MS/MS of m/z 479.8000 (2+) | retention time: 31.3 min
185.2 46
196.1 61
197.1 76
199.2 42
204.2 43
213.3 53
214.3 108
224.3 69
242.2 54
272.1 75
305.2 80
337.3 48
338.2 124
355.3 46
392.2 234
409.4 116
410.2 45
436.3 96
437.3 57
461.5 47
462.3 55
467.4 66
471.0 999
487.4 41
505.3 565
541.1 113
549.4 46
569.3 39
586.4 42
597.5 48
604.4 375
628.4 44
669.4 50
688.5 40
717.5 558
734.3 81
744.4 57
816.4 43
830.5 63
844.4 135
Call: QLLVLSTGK - 65%; QIIVLSTGK - 35%
Mass alone cannot separate the I and L versions.
Neutral mass: 957.585 Da
Annotation, assuming the first:
185.2 46 ?
196.1 61 ?
197.1 76 ?
199.2 42 ?
204.2 43 y2
213.3 53 ?
214.3 108 a2
224.3 69 b2-H2O
242.2 54 b2
272.1 75 ?
305.2 80 y3
337.3 48 b3-H2O
338.2 124 b3-NH3
355.3 46 b3
392.2 234 y4
409.4 116 ?
410.2 45 ?
436.3 96 b4-H2O
437.3 57 ?
461.5 47 ?
462.3 55 ?
467.4 66 ?
471.0 999 prec-H2O^2
487.4 41 y5-H2O
505.3 565 y5
541.1 113 ?
549.4 46 b5-H2O
569.3 39 ?
586.4 42 y6-H2O
597.5 48 ?
604.4 375 y6
628.4 44 ?
669.4 50 ?
688.5 40 ?
717.5 558 y7
734.3 81 ?
744.4 57 ?
816.4 43 ?
830.5 63 y8
844.4 135 ?

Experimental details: Experimental condition: run type: fraction series; organism: Candidatus Nanohaloarchaeum antarcticus with Halorubrum lacusprofundi (enrichment co-culture); material: cells (whole cell protein extract); extract: SDS-PAGE gel slice, in-gel trypsin digest; fraction: gel slice 95-175 kDa. Protease: trypsin. What were the spectra measured on? Orbitrap Fusion Lumos. Fragment masses are of low resolution, good to about 0.5 m/z.